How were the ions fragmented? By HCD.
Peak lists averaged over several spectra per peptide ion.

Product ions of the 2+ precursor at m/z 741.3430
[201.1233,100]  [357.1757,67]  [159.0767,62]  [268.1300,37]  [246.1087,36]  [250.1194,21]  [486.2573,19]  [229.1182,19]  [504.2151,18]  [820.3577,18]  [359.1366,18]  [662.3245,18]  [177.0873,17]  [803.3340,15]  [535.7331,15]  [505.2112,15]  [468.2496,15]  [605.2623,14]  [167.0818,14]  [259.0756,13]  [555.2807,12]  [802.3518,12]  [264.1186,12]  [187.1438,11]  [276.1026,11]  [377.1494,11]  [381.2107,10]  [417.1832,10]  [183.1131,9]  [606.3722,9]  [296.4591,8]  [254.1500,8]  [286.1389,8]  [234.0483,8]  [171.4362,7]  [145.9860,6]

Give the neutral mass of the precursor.
Applying (m/z − 1.00728) × 2 yields 1480.671 Da.

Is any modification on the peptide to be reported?
The answer is yes: oxidation on M4.

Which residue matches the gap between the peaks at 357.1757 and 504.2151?
That is a gap of 147.0394, so it matches methionine (M) with oxidation (residue mass 147.0354).

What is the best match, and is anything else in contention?
1. DIQM(ox)TQSPSTLSAS: near certain

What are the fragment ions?
159.08 y2-H2O, 177.09 y2, 201.12 a2, 229.12 b2, 246.11 y3-H2O, 264.12 y3, 268.13 PST-H2O internal, 276.10 QM(ox) internal, 286.14 PST internal, 357.18 b3, 359.14 QM(ox)T-H2O internal, 377.15 QM(ox)T internal, 486.26 PSTLS internal, 504.22 b4, 505.21 QM(ox)TQ internal, 605.26 b5, 662.32 y7, 802.35 b7-H2O, 803.33 b7-NH3, 820.36 b7